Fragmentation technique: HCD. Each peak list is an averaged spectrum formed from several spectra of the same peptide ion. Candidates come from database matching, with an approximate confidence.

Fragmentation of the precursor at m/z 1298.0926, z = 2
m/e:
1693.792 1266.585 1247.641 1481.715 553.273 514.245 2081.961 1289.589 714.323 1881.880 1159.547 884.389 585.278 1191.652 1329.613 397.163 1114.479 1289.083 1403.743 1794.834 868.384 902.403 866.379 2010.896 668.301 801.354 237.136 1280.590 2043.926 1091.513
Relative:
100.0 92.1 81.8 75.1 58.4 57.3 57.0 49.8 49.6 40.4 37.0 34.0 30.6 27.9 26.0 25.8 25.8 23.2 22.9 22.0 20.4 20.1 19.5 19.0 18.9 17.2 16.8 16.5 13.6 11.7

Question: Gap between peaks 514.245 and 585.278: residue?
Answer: Measured gap 71.033 versus residue mass 71.037: a match to alanine (A).

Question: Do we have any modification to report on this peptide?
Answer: Modifications to report: none.

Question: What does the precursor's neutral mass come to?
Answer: It comes to 2594.171 Da, via (m/z − 1.00728) × 2.

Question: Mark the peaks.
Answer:
int HV 237.136
b3-H2O 397.163
b4 514.245
y4 553.273
b5 585.278
y5 668.301
b6 714.323
b7 801.354
y7 868.384
b8-H2O 884.389
b8 902.403
b10 1114.479
y21^2+ 1159.547
y11 1266.585
prec-H2O^2+ 1289.083
prec-NH3^2+ 1289.589
b12 1329.613
y13 1481.715
y15 1693.792
y16 1794.834
y17 1881.880
y18 2010.896
y19 2081.961

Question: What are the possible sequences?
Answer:
- NYHVAESTPDSKPAMVAEDYTNR (99%)

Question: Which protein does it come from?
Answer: Ribosomal RNA large subunit methyltransferase K/L (rlmL, P75864), residues 376 to 398.